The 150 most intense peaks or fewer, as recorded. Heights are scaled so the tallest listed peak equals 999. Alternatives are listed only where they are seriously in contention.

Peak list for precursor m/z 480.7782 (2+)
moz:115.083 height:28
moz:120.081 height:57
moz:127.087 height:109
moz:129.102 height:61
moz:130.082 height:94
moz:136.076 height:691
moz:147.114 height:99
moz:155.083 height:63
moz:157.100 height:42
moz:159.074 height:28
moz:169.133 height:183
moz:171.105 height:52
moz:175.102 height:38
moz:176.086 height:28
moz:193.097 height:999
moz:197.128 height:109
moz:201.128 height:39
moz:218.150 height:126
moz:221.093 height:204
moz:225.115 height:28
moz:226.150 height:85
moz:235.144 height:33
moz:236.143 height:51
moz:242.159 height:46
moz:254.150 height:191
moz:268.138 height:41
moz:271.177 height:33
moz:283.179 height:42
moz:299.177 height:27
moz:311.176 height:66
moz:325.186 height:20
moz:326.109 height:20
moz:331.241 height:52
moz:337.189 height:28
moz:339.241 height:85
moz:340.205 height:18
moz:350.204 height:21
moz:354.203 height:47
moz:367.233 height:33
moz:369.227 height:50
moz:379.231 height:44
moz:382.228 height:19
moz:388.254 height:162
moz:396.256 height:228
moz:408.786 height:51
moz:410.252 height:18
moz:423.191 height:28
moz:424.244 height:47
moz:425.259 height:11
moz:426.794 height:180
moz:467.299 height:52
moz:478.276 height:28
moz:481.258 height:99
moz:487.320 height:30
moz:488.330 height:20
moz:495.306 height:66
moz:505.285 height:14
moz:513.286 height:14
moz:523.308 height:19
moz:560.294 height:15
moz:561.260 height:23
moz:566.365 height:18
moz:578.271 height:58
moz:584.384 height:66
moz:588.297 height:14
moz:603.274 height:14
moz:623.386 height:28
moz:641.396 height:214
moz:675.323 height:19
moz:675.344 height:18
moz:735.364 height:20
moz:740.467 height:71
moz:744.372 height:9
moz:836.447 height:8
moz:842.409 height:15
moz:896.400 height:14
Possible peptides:
1. GYVGPVGLAK | high, 99%
Calculated mass: 959.5440 Da
Precursor mass error: -2.3 ppm
Intensity explained: 59%
From protein: Proline--tRNA ligase (proS, Q8NP31)
Species: Corynebacterium glutamicum
Precursor neutral mass: 959.542 Da
Order not shown by the fragments: G1-Y2, G7-L8
Peak identities:
147.114: y1
218.150: y2
388.254: y4
487.320: y5
584.384: y6
641.396: y7
740.467: y8
221.093: b2
129.102: y1-H2O
193.097: a2
127.087: int. GP-CO
155.083: int. GP
169.133: int. PV-CO
197.128: int. PV
254.150: int. VGP
367.233: int. PVGL
136.076: imm Y

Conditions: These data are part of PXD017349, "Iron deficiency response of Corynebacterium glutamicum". The sample analysed here came from Corynebacterium glutamicum ATCC 13032. The sample: strain: ATCC 13032; genotype: wild type; material: cells; medium: glucose minimal medium; time: late exponential phase; treatment: regular iron; dose: 36 µM iron. Digestion was done with trypsin. Spectra from TripleTOF 6600.